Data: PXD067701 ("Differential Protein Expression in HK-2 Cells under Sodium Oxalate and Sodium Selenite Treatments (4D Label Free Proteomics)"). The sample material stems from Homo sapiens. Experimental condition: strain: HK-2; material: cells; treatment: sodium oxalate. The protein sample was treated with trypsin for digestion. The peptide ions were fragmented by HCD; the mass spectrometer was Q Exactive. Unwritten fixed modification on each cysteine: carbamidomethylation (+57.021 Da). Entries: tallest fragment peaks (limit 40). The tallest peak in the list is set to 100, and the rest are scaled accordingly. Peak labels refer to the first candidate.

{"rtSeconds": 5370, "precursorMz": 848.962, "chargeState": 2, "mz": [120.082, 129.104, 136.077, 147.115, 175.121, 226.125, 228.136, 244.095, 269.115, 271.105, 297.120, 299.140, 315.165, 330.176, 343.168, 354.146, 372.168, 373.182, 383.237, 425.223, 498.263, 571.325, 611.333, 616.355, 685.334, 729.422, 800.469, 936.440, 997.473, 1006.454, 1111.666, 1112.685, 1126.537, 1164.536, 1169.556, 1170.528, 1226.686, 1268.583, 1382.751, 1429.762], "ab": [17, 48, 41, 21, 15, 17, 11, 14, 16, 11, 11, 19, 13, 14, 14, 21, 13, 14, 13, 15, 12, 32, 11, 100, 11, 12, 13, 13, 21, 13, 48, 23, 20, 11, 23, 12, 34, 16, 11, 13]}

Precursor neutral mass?
1695.909 Da, obtained as 2 × (m/z − 1.00728).

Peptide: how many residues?
The peptide is 16 residues long.

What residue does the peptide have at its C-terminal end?
Residue: lysine (K).

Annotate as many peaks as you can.
147.115 -> y1+, 616.355 -> y5+, 729.422 -> y6+, 800.469 -> y7+, 1111.666 -> y10+, 1226.686 -> y11+, 1382.751 -> y13+, 244.095 -> b2+, 129.104 -> y1-H2O+, 297.120 -> b3-H2O+, 354.146 -> b4-H2O+, 228.136 -> AGV internal

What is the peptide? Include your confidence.
ENAGVDPTLAIPMIQK [99%]

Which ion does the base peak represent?
Ion: y5+. m/z: 616.355. Corresponds to the last 5 residues (PMIQK), charge 1+.

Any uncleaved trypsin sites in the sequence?
No missed sites.

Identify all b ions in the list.
b2.